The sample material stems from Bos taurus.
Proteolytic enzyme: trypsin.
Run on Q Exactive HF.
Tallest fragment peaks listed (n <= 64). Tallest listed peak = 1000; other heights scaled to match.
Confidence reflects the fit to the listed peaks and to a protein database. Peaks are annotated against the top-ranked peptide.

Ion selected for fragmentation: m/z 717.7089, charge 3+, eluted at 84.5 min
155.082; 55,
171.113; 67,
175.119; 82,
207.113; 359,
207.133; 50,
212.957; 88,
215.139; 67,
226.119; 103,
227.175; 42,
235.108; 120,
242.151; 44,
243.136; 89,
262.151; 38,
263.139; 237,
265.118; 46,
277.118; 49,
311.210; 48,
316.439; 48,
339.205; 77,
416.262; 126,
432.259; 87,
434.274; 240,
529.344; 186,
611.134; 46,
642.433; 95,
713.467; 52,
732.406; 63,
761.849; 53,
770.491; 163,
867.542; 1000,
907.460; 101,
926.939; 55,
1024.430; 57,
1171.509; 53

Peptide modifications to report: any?
No, none to report.

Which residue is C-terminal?
R (arginine).

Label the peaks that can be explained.
175.12 [y1 +R], 416.26 [y4 +GIA], 529.34 [y5 +I], 642.43 [y6 +I], 713.47 [y7 +A], 770.49 [y8 +G], 867.54 [y9 +P], 434.27 [y9^2+], 243.14 [b2 +EL], 1024.43 [b8], 215.14 [a2], 155.08 [int. PG], 171.11 [int. IG], 226.12 [int. PGA], 227.18 [int. II], 242.15 [int. GAI], 277.12 [int. FE], 339.21 [int. LPGA]

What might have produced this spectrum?
ELFEEFDNFLPGAIIGIAR
Conf.: 99%

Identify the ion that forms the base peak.
The ion y9 accounts for m/z 867.542: the last 9 residues (PGAIIGIAR), charge 1+.

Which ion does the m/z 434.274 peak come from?
Peak at m/z 434.274, assigned y9^2+: the last 9 residues (PGAIIGIAR), charge 2+.

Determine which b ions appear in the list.
b2 and b8.

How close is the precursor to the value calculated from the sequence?
Taking 717.7089 as the calculated m/z, the error equals 0.0 ppm.